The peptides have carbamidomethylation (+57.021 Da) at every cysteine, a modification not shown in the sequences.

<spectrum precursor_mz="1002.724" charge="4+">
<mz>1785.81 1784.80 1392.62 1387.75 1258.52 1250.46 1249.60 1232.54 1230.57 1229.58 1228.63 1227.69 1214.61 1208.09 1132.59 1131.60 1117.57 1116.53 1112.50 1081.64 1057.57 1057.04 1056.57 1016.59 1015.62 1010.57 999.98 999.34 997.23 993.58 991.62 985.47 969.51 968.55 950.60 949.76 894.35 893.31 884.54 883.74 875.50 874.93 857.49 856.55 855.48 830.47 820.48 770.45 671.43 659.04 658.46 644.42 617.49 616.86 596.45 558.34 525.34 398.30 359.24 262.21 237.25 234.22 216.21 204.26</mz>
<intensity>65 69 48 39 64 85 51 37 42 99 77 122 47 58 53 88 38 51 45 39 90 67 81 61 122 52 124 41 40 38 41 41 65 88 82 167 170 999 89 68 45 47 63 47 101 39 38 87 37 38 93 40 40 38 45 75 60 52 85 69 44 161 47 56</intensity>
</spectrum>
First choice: NFPPSQDASGDLYTTSSQLTLPATQCPDGKSVTCHVK (0.99)
Mods: only the fixed ones | Formula: C170H267N47O61S2 | Theoretical neutral mass: 4006.8677 Da | Matched intensity: 52% | Cleavages seen: 15 of 36 | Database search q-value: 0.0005 | Precursor neutral mass: 4006.867 Da | Order not fixed by the main ion series: N1-F2, P4-Q6, D7-A8, S9-D11, T14-L19, P22-Q25, P27-D28, G29-K30, S31-V32, T33-K37
Explained peaks: 234.22 a2; 262.21 b2; 359.24 b3; 644.42 y5; 671.43 b6; 770.45 y21-H2O+++; 830.47 y7; 857.49 b8; 893.31 y16++; 949.76 y17++; 999.98 y18++; 1015.62 y9; 1016.59 y9 M+1; 1116.53 b11; 1117.57 b11 M+1; 1227.69 y11; 1228.63 y11 M+1; 1229.58 b12; 1230.57 b12 M+1; 1387.75 y12; 1392.62 b13; 1784.80 y16; 1785.81 y16 M+1

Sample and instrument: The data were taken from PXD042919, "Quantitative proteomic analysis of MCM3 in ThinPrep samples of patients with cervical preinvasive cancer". Sample: Homo sapiens. Recorded for this sample: material: cervical cytology cells (ThinPrep liquid-based sample); method: Orbitrap Fusion Lumos, DDA. Peptides were generated by digestion with trypsin. Fragment tolerance: 0.5 m/z.